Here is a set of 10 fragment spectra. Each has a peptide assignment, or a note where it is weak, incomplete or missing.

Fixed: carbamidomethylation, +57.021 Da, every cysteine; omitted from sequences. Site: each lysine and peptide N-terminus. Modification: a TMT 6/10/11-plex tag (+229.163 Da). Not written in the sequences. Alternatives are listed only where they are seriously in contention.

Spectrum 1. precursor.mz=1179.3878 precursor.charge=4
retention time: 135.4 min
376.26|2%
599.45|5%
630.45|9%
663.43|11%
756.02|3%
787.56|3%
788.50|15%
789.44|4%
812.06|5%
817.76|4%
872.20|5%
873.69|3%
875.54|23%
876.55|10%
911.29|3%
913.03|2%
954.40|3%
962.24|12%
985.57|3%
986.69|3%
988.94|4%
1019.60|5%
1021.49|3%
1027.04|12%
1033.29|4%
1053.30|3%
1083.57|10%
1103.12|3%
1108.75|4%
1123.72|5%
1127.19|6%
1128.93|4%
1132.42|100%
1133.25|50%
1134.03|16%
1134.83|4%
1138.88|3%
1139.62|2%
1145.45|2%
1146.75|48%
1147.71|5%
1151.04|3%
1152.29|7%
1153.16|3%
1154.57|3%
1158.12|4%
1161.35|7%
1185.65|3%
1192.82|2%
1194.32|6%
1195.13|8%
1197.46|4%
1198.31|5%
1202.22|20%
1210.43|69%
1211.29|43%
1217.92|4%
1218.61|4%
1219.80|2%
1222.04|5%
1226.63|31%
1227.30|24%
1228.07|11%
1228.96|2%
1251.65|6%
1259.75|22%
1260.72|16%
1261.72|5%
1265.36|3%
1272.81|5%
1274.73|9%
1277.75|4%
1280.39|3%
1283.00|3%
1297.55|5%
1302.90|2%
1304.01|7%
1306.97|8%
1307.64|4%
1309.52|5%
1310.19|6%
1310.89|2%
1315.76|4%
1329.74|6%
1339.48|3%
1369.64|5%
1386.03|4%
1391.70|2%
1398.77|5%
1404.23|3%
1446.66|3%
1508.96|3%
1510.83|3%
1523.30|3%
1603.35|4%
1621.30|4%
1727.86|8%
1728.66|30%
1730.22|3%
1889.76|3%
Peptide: SKPSEPIQPVN[Deamidated]TWEISSLPSSTVTSETLPSSLSPSVEK
Certainty: 0.50
Lower-ranked matches: SKPSEPIQPVNTWEISSLPSSTVTSETLPSSLSPSVEK at M+1 0.35; something else 0.15
Fragment matches for the first candidate:
ion	m/z
b28²⁺	1728.66
b18²⁺	1227.30
y6	875.54
y10	1259.75
y10+i	1260.72
y5	788.50
b14²⁺	1027.04
b8²⁺	663.43
y6+i	876.55
y19²⁺ or b15²⁺	1083.57
y10²⁺	630.45
y5+i	789.44
y1	376.26

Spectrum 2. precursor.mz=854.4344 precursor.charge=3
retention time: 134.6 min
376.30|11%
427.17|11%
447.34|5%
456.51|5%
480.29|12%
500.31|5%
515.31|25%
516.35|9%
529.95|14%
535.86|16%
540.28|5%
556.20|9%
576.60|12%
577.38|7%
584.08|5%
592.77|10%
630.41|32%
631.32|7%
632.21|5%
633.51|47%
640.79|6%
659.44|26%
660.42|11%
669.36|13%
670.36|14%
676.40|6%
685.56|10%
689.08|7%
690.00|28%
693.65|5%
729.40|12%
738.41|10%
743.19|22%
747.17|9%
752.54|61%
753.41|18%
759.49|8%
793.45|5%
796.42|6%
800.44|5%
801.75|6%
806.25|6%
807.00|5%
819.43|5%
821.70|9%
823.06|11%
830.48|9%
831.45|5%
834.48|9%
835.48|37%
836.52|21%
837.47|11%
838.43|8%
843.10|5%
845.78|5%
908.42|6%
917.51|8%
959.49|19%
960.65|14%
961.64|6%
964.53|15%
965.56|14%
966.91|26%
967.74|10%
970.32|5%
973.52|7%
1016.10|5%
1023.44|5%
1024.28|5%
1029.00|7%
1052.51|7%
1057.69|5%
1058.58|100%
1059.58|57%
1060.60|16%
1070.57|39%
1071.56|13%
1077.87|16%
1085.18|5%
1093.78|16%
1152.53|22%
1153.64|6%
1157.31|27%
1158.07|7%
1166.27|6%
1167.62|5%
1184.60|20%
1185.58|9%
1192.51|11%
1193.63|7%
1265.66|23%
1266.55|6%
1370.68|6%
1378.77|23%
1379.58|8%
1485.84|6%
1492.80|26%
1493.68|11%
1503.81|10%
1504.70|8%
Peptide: GPFVEAEVPDVDLECP[Oxidation]DAK
Certainty: 0.65
Lower-ranked matches: something else 0.35
Fragment matches:
ion	m/z
b8	1058.58
y11²⁺	752.54
b8+i	1059.58
y5	835.48
b4	630.41
b12²⁺	743.19
y5+i	836.52
b7	959.49
b18²⁺	1093.78
y6	964.53
b7+i	960.65
y1	376.30
y8	1192.51
y11	1503.81
b11²⁺	685.56
b6	830.48
b5	759.49
y11+i	1504.70
b4+i	631.32
y8+i	1193.63
b11-H2O²⁺	676.40
y16²⁺	1016.10
b6+i	831.45
y2	447.34

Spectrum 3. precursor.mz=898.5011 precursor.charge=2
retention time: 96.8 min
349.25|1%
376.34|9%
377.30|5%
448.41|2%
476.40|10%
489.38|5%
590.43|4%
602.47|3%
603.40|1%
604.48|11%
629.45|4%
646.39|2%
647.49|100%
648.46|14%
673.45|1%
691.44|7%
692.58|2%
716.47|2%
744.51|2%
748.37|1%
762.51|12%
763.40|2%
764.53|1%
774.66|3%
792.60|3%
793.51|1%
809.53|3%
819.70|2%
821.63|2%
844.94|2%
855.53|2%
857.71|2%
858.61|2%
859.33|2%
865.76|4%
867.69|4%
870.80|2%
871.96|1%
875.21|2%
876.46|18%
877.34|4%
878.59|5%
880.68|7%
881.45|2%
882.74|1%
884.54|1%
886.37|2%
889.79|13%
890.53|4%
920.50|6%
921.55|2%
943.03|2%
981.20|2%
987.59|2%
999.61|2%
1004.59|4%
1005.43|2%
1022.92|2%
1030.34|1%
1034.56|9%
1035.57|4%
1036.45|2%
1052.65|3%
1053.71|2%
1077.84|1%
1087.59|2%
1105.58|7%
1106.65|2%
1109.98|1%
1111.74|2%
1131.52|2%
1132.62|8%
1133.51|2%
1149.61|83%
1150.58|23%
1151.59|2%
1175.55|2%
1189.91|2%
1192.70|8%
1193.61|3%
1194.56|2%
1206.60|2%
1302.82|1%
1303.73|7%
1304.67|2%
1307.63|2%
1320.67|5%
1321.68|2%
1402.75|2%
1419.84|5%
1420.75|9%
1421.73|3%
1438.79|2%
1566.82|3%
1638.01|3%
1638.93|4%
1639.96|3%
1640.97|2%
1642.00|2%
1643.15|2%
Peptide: FVQSTQNN[Deamidated]GTLK
Certainty: 0.99
Share of listed intensity explained: 76%
Backbone bonds with an ion: 11 of 11
From protein: Dedicator of cytokinesis protein 10 (DOCK10, Q96BY6)
Fragment matches:
ion	m/z
y4	647.49
b8	1149.61
b8+i	1150.58
y6	876.46
y4+i	648.46
precursor-H2O²⁺	889.79
y5	762.51
b3	604.48
b2	476.40
y1	376.34
b7	1034.56
b11	1420.75
b8-NH3	1132.62
y9	1192.70
b4	691.44
y8	1105.58
y10-NH3	1303.73
b6	920.50
y11	1419.84
y10	1320.67
b1	377.30
y2	489.38
y7	1004.59
y6+i	877.34
b7+i	1035.57
y3	590.43
y4-H2O	629.45
b5	792.60
b11+i	1421.73
y9+i	1193.61
b6+i	921.55
y10+i	1321.68
y10-NH3+i	1304.67
b8-H2O	1131.52
b8-NH3+i	1133.51
a2	448.41
y7+i	1005.43
y5+i	763.40
y8+i	1106.65
b4+i	692.58
b5+i	793.51

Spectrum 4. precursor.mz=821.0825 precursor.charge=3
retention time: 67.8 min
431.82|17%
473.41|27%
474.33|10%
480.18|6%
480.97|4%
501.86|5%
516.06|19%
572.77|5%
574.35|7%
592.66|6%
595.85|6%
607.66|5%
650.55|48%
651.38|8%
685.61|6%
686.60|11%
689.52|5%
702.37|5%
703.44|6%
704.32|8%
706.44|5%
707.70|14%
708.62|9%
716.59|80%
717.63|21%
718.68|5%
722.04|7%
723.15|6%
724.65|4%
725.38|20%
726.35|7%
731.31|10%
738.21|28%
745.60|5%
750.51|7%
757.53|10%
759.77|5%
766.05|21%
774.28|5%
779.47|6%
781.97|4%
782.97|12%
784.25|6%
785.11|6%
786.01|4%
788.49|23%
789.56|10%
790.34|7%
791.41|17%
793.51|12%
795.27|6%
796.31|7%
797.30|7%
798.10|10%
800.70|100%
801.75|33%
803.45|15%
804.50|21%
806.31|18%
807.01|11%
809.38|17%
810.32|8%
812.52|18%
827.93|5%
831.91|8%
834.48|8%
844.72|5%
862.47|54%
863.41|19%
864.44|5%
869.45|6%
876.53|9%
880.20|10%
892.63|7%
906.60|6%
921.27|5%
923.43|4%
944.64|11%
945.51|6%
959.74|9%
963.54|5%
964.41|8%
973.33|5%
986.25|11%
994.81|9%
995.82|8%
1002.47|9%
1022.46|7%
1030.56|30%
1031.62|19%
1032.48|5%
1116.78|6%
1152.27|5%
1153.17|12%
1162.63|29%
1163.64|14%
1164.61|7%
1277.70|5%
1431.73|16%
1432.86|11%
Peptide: SSSSFHPAPGN[Deamidated]AQSSSQTPK
Certainty: 0.95
Share of listed intensity explained: 48%
Backbone bonds with an ion: 10 of 19
From protein: Interleukin-4 receptor subunit alpha (IL4R, P24394)
Fragment matches:
ion	m/z
y14²⁺	800.70
y12²⁺	716.59
b6	862.47
b11²⁺	650.55
b8	1030.56
y9	1162.63
y2	473.41
b5	725.38
b8²⁺	516.06
b6+i	863.41
b8+i	1031.62
y14-H2O²⁺	791.41
b6²⁺	431.82
y12	1431.73
y9+i	1163.64
b14²⁺	793.51
b17²⁺	944.64
y12+i	1432.86
y17²⁺ or b18-H2O²⁺	986.25
y2+i	474.33
y6	876.53
b5+i	726.35
y3	574.35
y4	702.37
y7	963.54
y10	1277.70

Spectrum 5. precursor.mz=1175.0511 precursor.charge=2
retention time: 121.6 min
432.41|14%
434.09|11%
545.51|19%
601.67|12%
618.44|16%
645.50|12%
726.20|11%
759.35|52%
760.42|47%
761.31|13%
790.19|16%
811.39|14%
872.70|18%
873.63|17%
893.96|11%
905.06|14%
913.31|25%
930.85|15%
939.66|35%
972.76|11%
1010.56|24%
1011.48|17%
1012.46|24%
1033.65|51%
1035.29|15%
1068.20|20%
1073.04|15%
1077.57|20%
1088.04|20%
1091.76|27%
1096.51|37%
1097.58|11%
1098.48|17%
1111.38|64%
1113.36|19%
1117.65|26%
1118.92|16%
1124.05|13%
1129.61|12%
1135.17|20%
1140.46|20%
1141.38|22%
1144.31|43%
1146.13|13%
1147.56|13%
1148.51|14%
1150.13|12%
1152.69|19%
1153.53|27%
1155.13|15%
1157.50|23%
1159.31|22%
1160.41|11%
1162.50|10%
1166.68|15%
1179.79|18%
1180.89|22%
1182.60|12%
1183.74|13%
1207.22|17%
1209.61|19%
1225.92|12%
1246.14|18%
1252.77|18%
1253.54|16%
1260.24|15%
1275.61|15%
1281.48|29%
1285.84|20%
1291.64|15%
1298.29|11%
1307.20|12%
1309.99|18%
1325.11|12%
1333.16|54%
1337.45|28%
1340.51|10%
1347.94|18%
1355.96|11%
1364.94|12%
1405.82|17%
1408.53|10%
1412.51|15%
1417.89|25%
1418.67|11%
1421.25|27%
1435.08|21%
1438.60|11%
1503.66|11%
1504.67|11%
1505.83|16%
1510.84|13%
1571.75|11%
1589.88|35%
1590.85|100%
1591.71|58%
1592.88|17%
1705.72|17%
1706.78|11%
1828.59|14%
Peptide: NSNVDSSYLESLYQ[Deamidated]SCPR
Certainty: 0.60
Lower-ranked matches: something else 0.40
Fragment matches:
ion	m/z
y13	1590.85
y13+i	1591.71
b5	759.35
b8	1096.51
y9	1140.46
b9	1209.61
y14	1705.72
y6	811.39
b8+i	1097.58
y12+i	1504.67
y14+i	1706.78
y12	1503.66

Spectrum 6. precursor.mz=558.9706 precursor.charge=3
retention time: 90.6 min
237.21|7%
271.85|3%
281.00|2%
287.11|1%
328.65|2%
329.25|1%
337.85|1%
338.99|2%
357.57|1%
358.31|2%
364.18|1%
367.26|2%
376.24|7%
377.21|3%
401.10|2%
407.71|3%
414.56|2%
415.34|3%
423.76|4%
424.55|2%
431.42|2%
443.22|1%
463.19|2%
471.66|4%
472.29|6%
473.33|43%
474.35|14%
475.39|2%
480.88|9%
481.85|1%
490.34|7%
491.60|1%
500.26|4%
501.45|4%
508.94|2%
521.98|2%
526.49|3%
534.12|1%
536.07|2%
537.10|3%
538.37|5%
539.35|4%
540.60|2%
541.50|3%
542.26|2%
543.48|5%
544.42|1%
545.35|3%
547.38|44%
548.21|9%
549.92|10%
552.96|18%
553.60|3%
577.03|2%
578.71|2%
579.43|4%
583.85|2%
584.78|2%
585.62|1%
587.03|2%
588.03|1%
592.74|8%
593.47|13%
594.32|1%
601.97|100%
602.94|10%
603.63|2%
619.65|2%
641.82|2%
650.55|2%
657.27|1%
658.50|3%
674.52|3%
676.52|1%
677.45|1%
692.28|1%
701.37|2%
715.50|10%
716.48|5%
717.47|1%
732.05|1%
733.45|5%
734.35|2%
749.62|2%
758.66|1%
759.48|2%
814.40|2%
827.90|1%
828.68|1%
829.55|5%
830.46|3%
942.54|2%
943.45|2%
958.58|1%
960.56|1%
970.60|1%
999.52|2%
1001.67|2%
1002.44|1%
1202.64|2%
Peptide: NQDNLQGWNK
Certainty: 0.90
Share of listed intensity explained: 47%
Backbone bonds with an ion: 6 of 9
Fragment matches:
ion	m/z
y8²⁺	601.97
y2-NH3	473.33
precursor-H2O³⁺	552.96
y2-NH3+i	474.35
b8²⁺ or y8-H2O²⁺	593.47
y4-H2O	715.50
y2	490.34
y1	376.24
y4	733.45
b7²⁺	500.26
b5²⁺	407.71
b6	942.54
b9²⁺	650.55
b5	814.40
y5²⁺	431.42
b6+i	943.45
y4+i	734.35

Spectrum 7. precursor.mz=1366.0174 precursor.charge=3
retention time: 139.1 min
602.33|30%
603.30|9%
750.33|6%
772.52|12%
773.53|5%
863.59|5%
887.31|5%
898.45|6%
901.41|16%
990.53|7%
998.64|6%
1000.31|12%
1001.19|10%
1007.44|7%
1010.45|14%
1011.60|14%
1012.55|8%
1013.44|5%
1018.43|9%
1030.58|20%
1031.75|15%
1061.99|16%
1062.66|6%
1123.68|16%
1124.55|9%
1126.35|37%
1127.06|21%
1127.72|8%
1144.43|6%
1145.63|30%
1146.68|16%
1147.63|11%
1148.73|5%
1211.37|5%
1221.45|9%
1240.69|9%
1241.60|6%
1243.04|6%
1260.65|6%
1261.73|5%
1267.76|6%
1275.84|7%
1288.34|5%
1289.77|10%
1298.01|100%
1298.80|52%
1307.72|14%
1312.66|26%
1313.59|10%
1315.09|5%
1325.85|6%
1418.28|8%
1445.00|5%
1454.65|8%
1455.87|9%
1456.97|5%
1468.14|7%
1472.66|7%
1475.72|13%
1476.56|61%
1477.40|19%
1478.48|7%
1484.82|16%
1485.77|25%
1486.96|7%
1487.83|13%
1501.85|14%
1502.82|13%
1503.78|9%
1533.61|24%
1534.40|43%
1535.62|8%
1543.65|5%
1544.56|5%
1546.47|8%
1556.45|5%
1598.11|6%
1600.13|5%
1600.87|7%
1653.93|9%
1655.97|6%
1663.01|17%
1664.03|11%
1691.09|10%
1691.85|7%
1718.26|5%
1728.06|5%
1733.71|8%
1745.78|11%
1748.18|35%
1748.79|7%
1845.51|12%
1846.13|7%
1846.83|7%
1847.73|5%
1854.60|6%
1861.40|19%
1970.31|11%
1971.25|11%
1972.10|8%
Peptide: CSEGSFLLTTFPRPVTVEPMDQ[Deamidated]LDDEEGLPEK
Certainty: 0.50
Lower-ranked matches: CSEGSFLLTTFPRPVTVEPMDQLDDEEGLPEK at M+1 0.40
From protein: Non-POU domain-containing octamer-binding protein (NONO, Q15233)
Fragment matches for the first candidate:
ion	m/z
b21²⁺	1298.01
b24²⁺	1476.56
b18²⁺	1126.35
b29²⁺	1748.18
y3	602.33
y8	1145.63
y21²⁺	1312.66
y11-NH3	1485.77
b25²⁺	1533.61
y7	1030.58
b27²⁺	1663.01
b8	1123.68
y11-H2O	1484.82
y6	901.41
y8+i	1146.68
y7+i	1031.75
b7	1010.45
b10-H2O	1307.72
y5	772.52
y29²⁺	1745.78
y3+i	603.30
b8+i	1124.55
b27-H2O²⁺	1653.93
b11-H2O	1454.65
b11	1472.66
y13	1748.79
y11-NH3+i	1486.96
y9	1260.65
b5	750.33
b13²⁺	863.59
y5+i	773.53
y9+i	1261.73

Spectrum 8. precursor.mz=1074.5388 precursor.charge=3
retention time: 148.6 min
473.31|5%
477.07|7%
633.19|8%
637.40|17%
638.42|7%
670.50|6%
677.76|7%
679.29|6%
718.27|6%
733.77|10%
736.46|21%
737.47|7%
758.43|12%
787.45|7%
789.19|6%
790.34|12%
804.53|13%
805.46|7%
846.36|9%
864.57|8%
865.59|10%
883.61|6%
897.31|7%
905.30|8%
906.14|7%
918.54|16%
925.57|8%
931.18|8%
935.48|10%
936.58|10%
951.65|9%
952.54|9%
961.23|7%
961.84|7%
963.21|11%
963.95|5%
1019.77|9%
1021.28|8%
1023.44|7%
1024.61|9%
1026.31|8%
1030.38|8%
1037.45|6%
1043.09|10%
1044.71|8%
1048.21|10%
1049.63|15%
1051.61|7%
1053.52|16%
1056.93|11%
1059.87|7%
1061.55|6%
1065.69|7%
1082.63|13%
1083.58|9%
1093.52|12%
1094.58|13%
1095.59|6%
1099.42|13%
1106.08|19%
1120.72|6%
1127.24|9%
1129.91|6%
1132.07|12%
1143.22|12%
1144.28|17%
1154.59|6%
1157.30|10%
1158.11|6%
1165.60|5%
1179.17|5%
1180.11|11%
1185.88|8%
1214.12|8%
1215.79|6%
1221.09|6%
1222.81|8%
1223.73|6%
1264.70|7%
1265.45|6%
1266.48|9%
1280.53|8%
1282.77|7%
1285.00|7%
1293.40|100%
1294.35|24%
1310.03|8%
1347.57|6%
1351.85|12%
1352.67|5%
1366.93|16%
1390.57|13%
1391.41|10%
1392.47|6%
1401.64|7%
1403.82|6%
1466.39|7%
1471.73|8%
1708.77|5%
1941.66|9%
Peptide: TDVCVFAAQ[Deamidated]EDLETMQAFAQVFNK
Certainty: 0.55
Lower-ranked matches: something else 0.45
Fragment matches:
ion	m/z
b21²⁺	1293.40
y4	736.46
b18²⁺	1144.28
y3	637.40
b22²⁺	1366.93
y6-NH3	918.54
y7	1082.63
b5	804.53
b8	1093.52
b12²⁺	790.34
y6	935.48
y7+i	1083.58
y18-H2O²⁺	1127.24
y5	864.57
y9-NH3	1264.70
y4+i	737.47
b5+i	805.46
y3+i	638.42
b17-H2O²⁺	1061.55
b13	1708.77
y2-NH3	473.31

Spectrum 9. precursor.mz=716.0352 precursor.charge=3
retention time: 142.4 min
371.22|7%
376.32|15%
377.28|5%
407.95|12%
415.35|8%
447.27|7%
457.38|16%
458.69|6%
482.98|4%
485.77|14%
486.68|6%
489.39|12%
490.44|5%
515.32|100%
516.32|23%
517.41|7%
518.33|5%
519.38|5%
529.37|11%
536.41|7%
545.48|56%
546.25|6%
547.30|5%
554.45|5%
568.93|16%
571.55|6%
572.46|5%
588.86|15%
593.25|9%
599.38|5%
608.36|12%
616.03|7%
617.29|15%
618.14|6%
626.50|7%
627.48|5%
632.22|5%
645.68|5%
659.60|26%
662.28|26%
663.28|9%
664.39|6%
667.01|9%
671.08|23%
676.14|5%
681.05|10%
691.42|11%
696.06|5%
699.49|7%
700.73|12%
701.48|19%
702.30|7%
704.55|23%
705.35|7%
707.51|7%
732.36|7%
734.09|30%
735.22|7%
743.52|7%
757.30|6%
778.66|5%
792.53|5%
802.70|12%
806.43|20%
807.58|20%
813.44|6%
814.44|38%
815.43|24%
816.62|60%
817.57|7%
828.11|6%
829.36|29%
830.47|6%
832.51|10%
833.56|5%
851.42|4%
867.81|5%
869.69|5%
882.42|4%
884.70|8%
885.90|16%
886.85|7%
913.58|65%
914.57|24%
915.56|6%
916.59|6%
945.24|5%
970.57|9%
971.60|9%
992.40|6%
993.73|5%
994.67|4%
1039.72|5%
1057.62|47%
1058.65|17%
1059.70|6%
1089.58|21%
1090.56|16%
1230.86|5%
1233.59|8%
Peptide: GN[Deamidated]WLLVGSPWSGFPENR
Certainty: 0.95
Share of listed intensity explained: 56%
Backbone bonds with an ion: 8 of 16
From protein: Integrin alpha-2 (ITGA2, P17301)
Fragment matches:
ion	m/z
y4	515.32
b6	913.58
b13²⁺	816.62
y9²⁺	545.48
b8	1057.62
b5	814.44
b12-H2O²⁺	734.09
y5	662.28
b6+i	914.57
b5+i	815.43
b10²⁺	671.08
y4+i	516.32
y9	1089.58
y7	806.43
b4	701.48
b8+i	1058.65
y9+i	1090.56
b9-H2O²⁺	568.93
y10²⁺	588.86
y11²⁺	617.29
b5²⁺	407.95
y11-H2O²⁺	608.36
b8²⁺	529.37
b7	970.57
y12²⁺	667.01
y5+i	663.28
y11	1233.59
b4+i	702.30

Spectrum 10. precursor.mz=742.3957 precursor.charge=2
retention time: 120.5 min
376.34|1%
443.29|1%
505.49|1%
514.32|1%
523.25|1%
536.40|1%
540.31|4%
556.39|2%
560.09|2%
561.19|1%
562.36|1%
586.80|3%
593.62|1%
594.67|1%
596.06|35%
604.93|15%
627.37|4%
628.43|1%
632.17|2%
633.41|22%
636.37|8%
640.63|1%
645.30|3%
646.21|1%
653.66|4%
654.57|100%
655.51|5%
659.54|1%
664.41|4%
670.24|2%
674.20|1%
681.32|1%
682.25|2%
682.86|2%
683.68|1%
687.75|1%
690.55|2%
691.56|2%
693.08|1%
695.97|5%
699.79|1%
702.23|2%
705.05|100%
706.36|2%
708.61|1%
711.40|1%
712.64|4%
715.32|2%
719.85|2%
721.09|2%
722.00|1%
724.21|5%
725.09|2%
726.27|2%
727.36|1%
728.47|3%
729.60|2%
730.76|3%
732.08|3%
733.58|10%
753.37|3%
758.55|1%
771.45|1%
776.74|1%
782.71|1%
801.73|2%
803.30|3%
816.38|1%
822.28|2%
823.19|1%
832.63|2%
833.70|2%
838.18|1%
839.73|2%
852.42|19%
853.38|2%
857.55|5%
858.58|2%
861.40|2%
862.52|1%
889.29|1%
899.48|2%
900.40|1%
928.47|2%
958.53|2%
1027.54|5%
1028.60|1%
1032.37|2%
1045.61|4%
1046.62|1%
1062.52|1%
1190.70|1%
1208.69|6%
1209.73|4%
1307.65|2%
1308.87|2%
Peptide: NVIATETSYVTG
Certainty: 0.90
Share of listed intensity explained: 10%
Backbone bonds with an ion: 7 of 11
From protein: Desmoglein-2 (DSG2, Q14126)
Cleavage: one end was not made by the enzyme
Fragment matches:
ion	m/z
precursor-H2O²⁺	733.58
b9	1208.69
b6	857.55
b8-H2O	1027.54
b8	1045.61
b9+i	1209.73
b5	728.47
b3	556.39
b10	1307.65
b7	958.53
b6+i	858.58
b8+i	1046.62

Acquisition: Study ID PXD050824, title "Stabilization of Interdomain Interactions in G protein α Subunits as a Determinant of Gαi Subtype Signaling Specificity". The sample was obtained from Homo sapiens. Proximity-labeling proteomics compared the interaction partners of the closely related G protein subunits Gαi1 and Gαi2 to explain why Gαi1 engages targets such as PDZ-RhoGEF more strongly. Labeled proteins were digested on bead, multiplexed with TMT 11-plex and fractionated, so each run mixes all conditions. On-bead tryptic digestion of proximity-labeled proteins, TMT 11-plex labeling, high-pH reversed-phase fractionation into eight fractions; nanoLC C18 50 cm, Orbitrap Fusion with multinotch SPS-MS3 quantitation. The protease here was trypsin. Spectra were acquired by CID fragmentation; the instrument was Orbitrap Fusion. Fragment masses are of low resolution, good to about 0.5 m/z.